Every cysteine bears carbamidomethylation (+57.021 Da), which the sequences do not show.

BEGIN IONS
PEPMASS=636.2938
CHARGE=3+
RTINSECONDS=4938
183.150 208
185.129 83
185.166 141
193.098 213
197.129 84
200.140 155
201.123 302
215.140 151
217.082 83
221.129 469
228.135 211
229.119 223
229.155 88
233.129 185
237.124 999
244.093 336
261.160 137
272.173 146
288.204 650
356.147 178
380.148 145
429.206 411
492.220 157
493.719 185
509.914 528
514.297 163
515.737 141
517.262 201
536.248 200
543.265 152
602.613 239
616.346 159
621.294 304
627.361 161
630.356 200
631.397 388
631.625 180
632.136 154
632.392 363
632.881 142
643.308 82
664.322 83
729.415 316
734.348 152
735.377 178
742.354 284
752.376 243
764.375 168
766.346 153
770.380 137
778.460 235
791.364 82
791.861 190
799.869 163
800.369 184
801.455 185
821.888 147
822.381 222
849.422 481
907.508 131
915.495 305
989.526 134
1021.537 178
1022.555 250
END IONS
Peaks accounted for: {"y6": 752.376, "y7": 849.422, "y12++": 764.375, "y13++": 821.888, "y14+++": 602.613, "b3": 380.148, "y4-NH3": 536.248, "a2": 237.124}
Top hit: TYDLEVWIPAQNTYR and a calcium ion in place of two protons (+37.947 Da), position not fixed by the fragments
Conf.: 25%
Measured neutral mass: 1905.860 Da

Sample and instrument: Sample details: organism: Escherichia coli prey with Bdellovibrio bacteriovorus predator; strain: B. bacteriovorus HD100 Δbd0875 on E. coli S17-1; material: empty bdelloplasts enriched by Percoll gradient; genotype: predator deletion of bd0875 (MIDAS adhesin). Enzymatic digestion was performed using trypsin. Fragmentation was carried out by HCD, with Q Exactive as the instrument.